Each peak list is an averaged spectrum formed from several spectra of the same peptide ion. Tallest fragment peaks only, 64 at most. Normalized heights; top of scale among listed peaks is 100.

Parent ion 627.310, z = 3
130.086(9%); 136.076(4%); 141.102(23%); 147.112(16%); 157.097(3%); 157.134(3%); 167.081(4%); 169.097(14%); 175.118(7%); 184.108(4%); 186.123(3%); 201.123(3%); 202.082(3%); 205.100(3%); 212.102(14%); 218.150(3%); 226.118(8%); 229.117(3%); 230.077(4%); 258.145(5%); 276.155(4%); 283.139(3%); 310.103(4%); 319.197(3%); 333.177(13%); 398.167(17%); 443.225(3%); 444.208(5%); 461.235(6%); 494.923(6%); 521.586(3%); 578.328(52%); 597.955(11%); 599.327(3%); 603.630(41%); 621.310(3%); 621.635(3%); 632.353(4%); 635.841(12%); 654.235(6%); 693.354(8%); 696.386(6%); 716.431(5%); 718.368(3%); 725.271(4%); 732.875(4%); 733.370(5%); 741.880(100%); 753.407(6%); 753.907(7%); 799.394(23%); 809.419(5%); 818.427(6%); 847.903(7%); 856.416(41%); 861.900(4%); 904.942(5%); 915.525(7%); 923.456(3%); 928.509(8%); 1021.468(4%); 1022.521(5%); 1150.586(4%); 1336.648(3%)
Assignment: APNDPDDARPLSAVQGEK (confident, 99%)
Mods: none
Elemental formula: C78H126N24O30
Calculated monoisotopic mass: 1878.9072 Da
Bond coverage: 13 of 17
Organism: Escherichia coli
Fragment annotation:
y1-NH3+	130.086
a2+	141.102
y1+	147.112
b2+	169.097
internal PN-CO	184.108
internal LS	201.123
internal ND-CO	202.082
internal PN	212.102
internal ND	230.077
y2-H2O+	258.145
y2+	276.155
b3+	283.139
y3+	333.177
b4+	398.167
y4-H2O+	443.225
y4-NH3+	444.208
y4+	461.235
y11++	578.328
y17+++	603.630
parent-H2O+++	621.310
parent-NH3+++	621.635
y12++	635.841
internal PNDPDD	654.235
y13++	693.354
y7+	718.368
b7+	725.271
y14-H2O++	732.875
y14-NH3++	733.370
y14++	741.880
y15++	799.394
y16-NH3++	847.903
y16++	856.416
y17++	904.942
y9+	928.509

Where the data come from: The sample material stems from Escherichia coli. Fragmentation: HCD.